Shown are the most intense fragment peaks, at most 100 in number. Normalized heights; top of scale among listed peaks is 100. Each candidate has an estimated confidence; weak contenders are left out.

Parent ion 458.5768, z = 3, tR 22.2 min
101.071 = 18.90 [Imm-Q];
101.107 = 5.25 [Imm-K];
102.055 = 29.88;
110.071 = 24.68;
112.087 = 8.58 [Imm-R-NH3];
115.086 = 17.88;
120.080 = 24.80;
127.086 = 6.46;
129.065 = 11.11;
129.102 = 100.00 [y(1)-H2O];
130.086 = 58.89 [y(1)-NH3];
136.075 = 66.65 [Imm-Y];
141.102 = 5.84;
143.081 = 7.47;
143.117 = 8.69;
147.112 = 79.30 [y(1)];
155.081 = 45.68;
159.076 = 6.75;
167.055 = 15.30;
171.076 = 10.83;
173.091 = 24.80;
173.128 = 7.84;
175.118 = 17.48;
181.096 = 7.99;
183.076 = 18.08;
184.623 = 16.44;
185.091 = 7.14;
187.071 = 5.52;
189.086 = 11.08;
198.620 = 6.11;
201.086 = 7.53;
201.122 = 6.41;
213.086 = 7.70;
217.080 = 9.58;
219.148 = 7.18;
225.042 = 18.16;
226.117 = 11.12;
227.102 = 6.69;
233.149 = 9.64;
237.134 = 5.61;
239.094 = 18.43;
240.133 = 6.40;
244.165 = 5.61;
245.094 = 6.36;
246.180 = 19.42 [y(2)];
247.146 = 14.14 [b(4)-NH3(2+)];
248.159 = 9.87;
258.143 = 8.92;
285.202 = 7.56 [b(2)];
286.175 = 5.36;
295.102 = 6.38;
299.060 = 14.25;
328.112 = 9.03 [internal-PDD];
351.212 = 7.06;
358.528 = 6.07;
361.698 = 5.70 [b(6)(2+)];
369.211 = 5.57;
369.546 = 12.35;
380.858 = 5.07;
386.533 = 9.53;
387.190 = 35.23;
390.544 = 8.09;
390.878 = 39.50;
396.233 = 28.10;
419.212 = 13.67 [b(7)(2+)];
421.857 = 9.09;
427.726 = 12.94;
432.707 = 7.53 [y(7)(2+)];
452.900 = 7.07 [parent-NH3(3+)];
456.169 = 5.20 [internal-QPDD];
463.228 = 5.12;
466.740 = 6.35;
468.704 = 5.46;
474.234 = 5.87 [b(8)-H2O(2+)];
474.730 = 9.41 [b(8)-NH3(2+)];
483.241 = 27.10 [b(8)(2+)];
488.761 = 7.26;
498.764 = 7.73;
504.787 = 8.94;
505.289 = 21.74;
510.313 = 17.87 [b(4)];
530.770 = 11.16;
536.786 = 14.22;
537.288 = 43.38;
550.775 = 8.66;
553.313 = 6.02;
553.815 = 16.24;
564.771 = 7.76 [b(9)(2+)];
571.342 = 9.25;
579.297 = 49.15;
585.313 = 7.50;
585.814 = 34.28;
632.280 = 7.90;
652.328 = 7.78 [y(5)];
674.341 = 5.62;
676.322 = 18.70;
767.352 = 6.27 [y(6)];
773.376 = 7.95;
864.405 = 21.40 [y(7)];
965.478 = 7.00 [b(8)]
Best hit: RKPQPDDQYVK
Estimated probability: 0.99
Formula: C60H96N18O19 | Calculated mass: 1372.7099 Da | Error: -1.0 ppm | Explained intensity: 35% | Bonds covered: 8 of 10 | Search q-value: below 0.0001

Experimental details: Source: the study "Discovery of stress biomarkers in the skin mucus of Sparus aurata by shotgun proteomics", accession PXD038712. The sample comes from Sparus aurata. The protein sample was treated with trypsin for digestion. Which instrument? Q Exactive.